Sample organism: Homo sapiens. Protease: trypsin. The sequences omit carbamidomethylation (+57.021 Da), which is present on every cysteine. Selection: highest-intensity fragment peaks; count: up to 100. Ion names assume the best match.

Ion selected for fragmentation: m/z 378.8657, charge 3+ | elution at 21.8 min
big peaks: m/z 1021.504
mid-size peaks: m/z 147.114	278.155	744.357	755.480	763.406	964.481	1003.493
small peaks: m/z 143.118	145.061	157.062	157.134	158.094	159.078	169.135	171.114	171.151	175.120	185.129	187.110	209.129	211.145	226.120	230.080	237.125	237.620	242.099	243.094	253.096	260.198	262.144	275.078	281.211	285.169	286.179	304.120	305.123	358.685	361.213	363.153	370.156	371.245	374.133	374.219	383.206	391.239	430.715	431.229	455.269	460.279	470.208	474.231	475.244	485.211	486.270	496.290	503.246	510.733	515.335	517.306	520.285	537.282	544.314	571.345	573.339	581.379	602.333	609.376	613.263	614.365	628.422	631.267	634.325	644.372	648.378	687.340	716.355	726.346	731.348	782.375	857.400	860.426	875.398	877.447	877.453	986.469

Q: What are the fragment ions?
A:
y1 +K 147.114
y2 +M 278.155
y3 +I 391.239
y4 +E 520.285
y5 +K 648.378
y6 +D 763.406
y7 +N 877.447
y8 +S 964.481
y9 +G 1021.504
b2 +LG 171.114
b7 744.357
y7-NH3 860.426
y7-NH3²⁺ 430.715
y8-NH3²⁺ 474.231
y9-H2O 1003.493
b7-H2O 726.346
a2 143.118
int. GS 145.061
int. ND 230.080
int. GSND 374.133

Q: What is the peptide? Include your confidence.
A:
  LGSNDKEIMK	99%

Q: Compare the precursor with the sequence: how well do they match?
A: The deviation from the calculated m/z of 378.8656 is +0.2 ppm.

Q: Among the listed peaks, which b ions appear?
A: b2 and b7.

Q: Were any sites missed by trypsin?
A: The sequence shows 1: after K6.

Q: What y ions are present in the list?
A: y1, y2, y3, y4, y5, y6, y7, y8 and y9.